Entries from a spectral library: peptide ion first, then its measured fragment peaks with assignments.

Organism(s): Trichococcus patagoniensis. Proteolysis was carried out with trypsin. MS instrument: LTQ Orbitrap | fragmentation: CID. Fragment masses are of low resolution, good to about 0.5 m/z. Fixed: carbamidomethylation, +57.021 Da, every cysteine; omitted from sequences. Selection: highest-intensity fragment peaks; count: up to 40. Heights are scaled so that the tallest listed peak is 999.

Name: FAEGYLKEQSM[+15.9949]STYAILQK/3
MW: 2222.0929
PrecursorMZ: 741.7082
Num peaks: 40
567.08 94
568.07 125 b5
641.54 115
643.25 103 y11^2
650.83 216 b11^2
656.83 167
681.12 212 b6
684.70 106
705.24 89
720.03 126
722.86 158
724.09 289
726.52 165
729.80 999
735.32 106 y6
762.80 104
771.88 279 y13^2
817.50 183
819.55 190
826.27 129 b14^2
828.35 413 y14^2
829.08 117
852.65 102
861.39 100
876.13 108
885.46 87
908.80 160
909.99 215 y15^2
918.10 227
918.75 88
923.22 157 y8
924.48 94
929.69 114
938.48 777 y16^2
974.84 206 b17^2
994.18 156
1002.82 940 y17^2
1003.56 198
1038.75 327 b18^2 or y18^2
1066.20 158 b9
Confidence: 99%

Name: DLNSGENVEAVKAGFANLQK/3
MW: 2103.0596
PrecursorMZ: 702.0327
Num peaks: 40
201.00 52 a2
229.04 49 b2
429.93 47 b4
489.00 92 y9^2
573.47 63
574.41 49
614.48 55
616.34 43 b6
620.10 483
625.99 357 y18^3
638.16 76 y12^2
638.83 56
657.70 67
663.86 70
666.91 38
675.52 62
684.25 155 b14-NH3^2 or b14-H2O^2
685.09 80
687.59 50
689.75 63
690.38 547
692.47 63
744.99 143 y14^2
777.23 95 y7
805.55 40
809.21 139 y15^2
810.08 46
838.01 743 y16^2
848.19 83 y8
871.89 40
872.83 87 y17-NH3^2 or y17-H2O^2
881.56 891 y17^2
920.24 41
929.67 546
930.34 106 a9 or y18-NH3^2
938.21 999 y18^2
938.95 856
940.15 48
1000.23 124
1111.22 37
Confidence: 99%